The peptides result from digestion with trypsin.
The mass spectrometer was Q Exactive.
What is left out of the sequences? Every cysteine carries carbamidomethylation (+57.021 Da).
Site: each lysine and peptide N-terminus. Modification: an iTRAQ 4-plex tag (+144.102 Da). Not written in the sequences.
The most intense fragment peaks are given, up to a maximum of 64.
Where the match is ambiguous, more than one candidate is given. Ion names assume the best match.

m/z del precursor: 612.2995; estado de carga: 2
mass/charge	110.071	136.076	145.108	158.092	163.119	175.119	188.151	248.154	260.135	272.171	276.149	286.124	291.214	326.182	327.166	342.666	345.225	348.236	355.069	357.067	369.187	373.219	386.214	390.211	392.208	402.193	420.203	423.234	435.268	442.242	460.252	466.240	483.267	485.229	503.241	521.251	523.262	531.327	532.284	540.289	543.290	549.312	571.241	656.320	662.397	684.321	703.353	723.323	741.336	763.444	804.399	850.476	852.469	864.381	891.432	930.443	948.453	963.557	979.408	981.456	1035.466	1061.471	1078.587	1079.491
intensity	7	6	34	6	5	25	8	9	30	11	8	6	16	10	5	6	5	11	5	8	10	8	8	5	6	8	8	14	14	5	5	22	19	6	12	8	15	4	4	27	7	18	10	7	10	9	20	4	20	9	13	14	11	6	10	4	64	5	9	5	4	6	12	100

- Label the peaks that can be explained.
  175.119 (y1); 386.214 (y4); 483.267 (y5); 540.289 (y6); 703.353 (y7); 804.399 (y8); 891.432 (y9); 948.453 (y10); 276.149 (b1); 420.203 (b3); 521.251 (b4); 684.321 (b5); 741.336 (b6); 158.092 (y1-NH3); 369.187 (y4-NH3); 466.240 (y5-NH3); 523.262 (y6-NH3); 930.443 (y10-H2O); 402.193 (b3-H2O); 503.241 (b4-H2O); 723.323 (b6-H2O); 248.154 (a1); 392.208 (a3); 656.320 (a5); 136.076 (Imm-Y); 145.108 (intact tag)

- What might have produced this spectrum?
  1. MGSTYGPPGGR 99%